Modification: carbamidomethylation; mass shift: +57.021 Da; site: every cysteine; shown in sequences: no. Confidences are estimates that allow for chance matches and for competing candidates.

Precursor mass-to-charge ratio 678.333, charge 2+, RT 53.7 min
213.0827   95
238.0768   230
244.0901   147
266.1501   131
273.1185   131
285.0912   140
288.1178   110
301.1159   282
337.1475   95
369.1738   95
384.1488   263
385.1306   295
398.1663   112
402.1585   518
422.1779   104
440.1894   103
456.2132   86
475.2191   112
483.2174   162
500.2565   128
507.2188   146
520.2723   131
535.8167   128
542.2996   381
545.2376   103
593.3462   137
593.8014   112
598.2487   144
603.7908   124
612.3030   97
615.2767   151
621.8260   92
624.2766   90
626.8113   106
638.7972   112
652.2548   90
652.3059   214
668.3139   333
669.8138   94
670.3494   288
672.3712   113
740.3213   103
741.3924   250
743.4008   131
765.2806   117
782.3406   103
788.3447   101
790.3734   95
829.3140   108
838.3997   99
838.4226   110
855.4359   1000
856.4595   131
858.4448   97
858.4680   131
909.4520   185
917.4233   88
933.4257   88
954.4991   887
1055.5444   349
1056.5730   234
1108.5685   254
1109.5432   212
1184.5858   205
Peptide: NGETVNAQTFFK
Estimated confidence: confident
Alternative assignments: none in contention
Chemical formula: C60H90N16O20
Intensity explained: 49%
Bond coverage: 7 of 11
Taxon: Flavobacterium johnsoniae
Observed mass: 1354.651 Da
Order not shown by the fragments: N1-G2, T9-K12
Fragment assignments: a3 (273.1185), internal GET (288.1178), b3 (301.1159), b4-H2O (384.1488), b4-NH3 (385.1306), b4 (402.1585), b5-H2O (483.2174), y4 (542.2996), b6-NH3 (598.2487), y11-H2O++ (612.3030), b6 (615.2767), precursor-NH3++ (669.8138), y5 (670.3494), y6 (741.3924), y7-NH3 (838.3997), y7 (855.4359), y8 (954.4991), y9 (1055.5444), y10 (1184.5858)

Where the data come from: The biological material was derived from Flavobacterium johnsoniae. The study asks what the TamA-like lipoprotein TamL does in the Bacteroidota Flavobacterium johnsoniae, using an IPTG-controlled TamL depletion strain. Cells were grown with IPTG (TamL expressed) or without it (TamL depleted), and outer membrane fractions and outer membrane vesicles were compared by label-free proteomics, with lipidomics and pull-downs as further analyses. Conditions of this sample: medium: CYE medium. The enzyme used for digestion was trypsin. Instrument: timsTOF Pro.